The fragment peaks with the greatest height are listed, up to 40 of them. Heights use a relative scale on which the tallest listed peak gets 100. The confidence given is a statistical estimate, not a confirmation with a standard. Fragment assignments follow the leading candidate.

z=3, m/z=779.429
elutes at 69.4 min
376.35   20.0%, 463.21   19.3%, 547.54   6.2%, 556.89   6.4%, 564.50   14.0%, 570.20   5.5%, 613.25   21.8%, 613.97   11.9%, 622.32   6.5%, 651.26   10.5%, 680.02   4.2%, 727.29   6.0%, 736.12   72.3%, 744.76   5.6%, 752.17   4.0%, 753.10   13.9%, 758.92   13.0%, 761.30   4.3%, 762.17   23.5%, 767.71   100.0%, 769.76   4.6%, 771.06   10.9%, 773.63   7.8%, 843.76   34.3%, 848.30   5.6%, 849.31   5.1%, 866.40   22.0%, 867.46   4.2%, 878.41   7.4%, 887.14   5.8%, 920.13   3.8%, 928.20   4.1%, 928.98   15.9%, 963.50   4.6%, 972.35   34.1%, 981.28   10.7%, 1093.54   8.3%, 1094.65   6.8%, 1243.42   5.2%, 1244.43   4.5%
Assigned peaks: 376.35 (y1 +K(tmt)) | 463.21 (y2 +S) | 564.50 (y3 +T) | 651.26 (y4 +S) | 866.40 (y6 +NT) | 1093.54 (y8 +NI) | 570.20 (b4) | 1243.42 (b11) | 622.32 (b11²⁺) | 736.12 (b13²⁺ +NI) | 843.76 (b15²⁺ +NT) | 887.14 (b16²⁺ +S) | 981.28 (b18²⁺ +TS) | 848.30 (y6-H2O) | 556.89 (b10-H2O²⁺) | 613.25 (b11-H2O²⁺) | 972.35 (b18-H2O²⁺) | 928.98 (b17-H2O²⁺ or b17-NH3²⁺) | 773.63 (parent-H2O³⁺) | 867.46 (y6 isotope) | 1094.65 (y8 isotope) | 1244.43 (b11 isotope)
Candidates, best first:
- (tmt)-TAPAPTSSSTININTSTSK(tmt) | very likely
PTMs: a TMT 6/10/11-plex tag on the N-terminus and a TMT 6/10/11-plex tag on K19; Intensity explained: 59%; Bonds covered: 7 of 18; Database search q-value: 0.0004; Taxon: Mus musculus

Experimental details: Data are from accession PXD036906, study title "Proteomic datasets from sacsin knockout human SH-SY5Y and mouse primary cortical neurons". The sample originates from Mus musculus. The enzyme used for digestion was trypsin. Ions fragmented via CID. The fragment scans are low resolution (about ±0.5 m/z).